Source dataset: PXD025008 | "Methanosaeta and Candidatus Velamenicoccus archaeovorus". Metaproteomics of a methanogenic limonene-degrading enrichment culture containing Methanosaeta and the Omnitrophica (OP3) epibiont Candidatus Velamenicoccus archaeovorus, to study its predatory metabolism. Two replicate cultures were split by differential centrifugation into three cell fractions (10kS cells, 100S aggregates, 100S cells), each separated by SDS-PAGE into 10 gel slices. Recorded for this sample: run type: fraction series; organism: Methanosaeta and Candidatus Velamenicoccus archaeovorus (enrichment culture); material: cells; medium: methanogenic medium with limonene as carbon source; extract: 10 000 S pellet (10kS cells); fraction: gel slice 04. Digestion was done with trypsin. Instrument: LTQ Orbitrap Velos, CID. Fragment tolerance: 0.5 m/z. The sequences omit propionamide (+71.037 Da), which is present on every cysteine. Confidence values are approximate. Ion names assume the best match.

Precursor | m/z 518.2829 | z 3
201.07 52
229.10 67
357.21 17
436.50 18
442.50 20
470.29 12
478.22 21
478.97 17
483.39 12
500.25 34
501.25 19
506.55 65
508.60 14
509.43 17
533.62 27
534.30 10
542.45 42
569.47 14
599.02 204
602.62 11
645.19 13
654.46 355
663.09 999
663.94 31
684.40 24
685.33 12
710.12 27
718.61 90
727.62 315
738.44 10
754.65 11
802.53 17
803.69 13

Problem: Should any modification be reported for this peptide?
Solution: None.

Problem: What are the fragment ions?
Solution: {"201.07": "a(2)", "229.10": "b(2)", "478.22": "y(8)^2", "542.45": "y(9)^2", "599.02": "y(10)^2", "663.09": "y(11)^2", "684.40": "y(5)", "685.33": "y(5) isotope", "718.61": "y(12)-18^2", "727.62": "y(12)^2"}

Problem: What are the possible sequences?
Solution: VEQLQASIDFFKK [99%]

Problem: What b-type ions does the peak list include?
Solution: b2.

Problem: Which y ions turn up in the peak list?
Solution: y5, y8, y9, y10, y11 and y12.

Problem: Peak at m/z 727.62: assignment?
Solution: Ion: y(12)^2. m/z: 727.62. Corresponds to the last 12 residues (EQLQASIDFFKK), charge 2+.